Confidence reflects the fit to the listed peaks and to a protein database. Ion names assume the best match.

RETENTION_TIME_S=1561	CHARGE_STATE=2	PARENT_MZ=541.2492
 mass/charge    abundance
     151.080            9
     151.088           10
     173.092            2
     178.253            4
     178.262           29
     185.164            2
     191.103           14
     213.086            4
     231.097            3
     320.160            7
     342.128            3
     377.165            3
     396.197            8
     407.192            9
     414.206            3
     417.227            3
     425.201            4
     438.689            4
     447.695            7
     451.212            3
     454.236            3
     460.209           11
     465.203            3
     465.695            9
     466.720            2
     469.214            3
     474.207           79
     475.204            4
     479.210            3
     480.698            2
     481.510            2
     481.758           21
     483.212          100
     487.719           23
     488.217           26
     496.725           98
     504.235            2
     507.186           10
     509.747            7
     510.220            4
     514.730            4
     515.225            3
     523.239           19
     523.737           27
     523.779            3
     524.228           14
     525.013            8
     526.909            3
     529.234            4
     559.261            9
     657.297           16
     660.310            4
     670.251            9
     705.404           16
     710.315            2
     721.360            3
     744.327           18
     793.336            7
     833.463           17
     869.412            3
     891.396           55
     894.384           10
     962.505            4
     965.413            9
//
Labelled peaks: {"191.103": "y2", "425.201": "y4", "414.206": "b3", "529.234": "b4", "657.297": "b5", "744.327": "b6", "891.396": "b7", "496.725": "b8^2", "173.092": "y2-H2O", "320.160": "y3-H2O", "407.192": "y4-H2O", "396.197": "b3-H2O", "487.719": "b8-H2O^2", "488.217": "b8-NH3^2"}
Proposed peptide: REQDQSFTA
Assignment confidence: 0.99
Other possibilities: n/a
Mods: none; Formula: C44H68N14O18; Explained intensity: 35%; Cleavages seen: 6 of 8; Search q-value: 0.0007; Protein's organism: Homo sapiens; Neutral mass: 1080.484 Da; Order taken from the database: R1-Q3

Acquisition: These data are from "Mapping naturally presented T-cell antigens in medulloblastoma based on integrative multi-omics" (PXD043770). The sample comes from Homo sapiens. Recorded for this sample: material: brain tumor tissue; clinical group: medulloblastoma; extract: HLA class I immunoprecipitation (W6/32). Was there a digestion step? No, the peptides were measured without protease treatment. MS instrument: Orbitrap Fusion Lumos | fragmentation: CID.